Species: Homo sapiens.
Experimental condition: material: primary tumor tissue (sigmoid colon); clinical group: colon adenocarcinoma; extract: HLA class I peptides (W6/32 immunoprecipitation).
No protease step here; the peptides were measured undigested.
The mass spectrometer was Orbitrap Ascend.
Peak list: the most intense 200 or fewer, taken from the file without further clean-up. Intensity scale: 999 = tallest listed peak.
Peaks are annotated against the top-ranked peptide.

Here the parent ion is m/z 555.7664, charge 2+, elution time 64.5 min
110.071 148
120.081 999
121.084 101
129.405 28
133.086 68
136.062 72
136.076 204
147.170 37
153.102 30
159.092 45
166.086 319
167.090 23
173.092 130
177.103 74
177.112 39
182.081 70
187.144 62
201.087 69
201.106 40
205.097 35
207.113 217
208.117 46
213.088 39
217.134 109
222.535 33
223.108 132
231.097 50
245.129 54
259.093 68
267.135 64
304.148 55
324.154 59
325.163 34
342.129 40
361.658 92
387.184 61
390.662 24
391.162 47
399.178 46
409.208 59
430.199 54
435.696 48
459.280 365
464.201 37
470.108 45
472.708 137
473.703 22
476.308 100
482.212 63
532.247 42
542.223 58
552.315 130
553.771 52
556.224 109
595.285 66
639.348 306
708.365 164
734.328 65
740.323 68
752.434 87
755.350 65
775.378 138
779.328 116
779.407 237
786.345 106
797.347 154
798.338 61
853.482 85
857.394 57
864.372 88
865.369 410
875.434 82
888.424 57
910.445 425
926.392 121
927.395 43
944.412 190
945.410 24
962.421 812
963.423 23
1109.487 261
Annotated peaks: [(120.081, "imm(F)"), (121.084, "imm(F) isotope"), (166.086, "y1"), (167.090, "y1 isotope"), (173.092, "a2"), (201.087, "b2"), (205.097, "y2-H2O"), (223.108, "y2"), (595.285, "y5"), (708.365, "y6"), (779.407, "y7"), (888.424, "b8"), (910.445, "y8")]
Proposed sequence: AEMALRSEGF
Match probability: 99%
Chemical formula: C47H75N13O16S
Precursor error: +0.6 ppm
Explained intensity: 29%
Cleavages seen: 6 of 9
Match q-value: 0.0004
Source protein: BTB/POZ domain-containing protein 6 (BTBD6, Q96KE9)
Protein positions: 268-277
Residues whose order the peaks leave open: A1-E2, R6-E8